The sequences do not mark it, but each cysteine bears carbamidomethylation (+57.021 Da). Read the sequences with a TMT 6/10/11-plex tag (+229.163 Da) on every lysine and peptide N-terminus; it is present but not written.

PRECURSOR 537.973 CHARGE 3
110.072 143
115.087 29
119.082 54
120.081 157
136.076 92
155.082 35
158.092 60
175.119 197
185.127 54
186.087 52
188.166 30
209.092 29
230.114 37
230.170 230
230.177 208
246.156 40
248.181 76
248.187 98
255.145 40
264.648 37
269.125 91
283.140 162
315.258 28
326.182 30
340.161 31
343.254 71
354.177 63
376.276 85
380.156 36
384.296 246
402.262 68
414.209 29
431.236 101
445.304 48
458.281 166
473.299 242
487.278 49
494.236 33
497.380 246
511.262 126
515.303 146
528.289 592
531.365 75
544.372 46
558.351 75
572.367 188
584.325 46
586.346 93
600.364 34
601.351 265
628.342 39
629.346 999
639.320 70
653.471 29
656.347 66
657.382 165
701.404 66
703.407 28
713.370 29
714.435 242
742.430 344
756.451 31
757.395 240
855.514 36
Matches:
- LDGNLLTQPGQAR - 0.99
Modified residues: only the fixed ones
Matched intensity: 58%
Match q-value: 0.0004
Residues whose order the peaks leave open: G10-Q11
Peak labels:
175.119,y1
246.156,y2
431.236,y4
528.289,y5
264.648,y5 2+
656.347,y6
757.395,y7
343.254,b1
458.281,b2
515.303,b3
629.346,b4
742.430,b5
855.514,b6
158.092,y1-NH3
414.209,y4-NH3
511.262,y5-NH3
639.320,y6-NH3
315.258,a1
601.351,a4
714.435,a5
155.082,int. PG
186.087,int. GQ
230.114,int. TQ
283.140,int. QPG
354.177,int. PGQA
230.170,tag ion

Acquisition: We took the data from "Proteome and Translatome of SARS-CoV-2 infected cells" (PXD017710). Source species: Homo sapiens. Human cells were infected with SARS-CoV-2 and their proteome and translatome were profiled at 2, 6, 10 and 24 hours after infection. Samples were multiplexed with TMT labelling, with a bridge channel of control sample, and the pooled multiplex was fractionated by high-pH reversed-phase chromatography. Conditions of this sample: run type: fraction series; material: cells; fraction: 5. Peptides were produced with trypsin as the protease. Instrument: Q Exactive HF; fragmentation: HCD.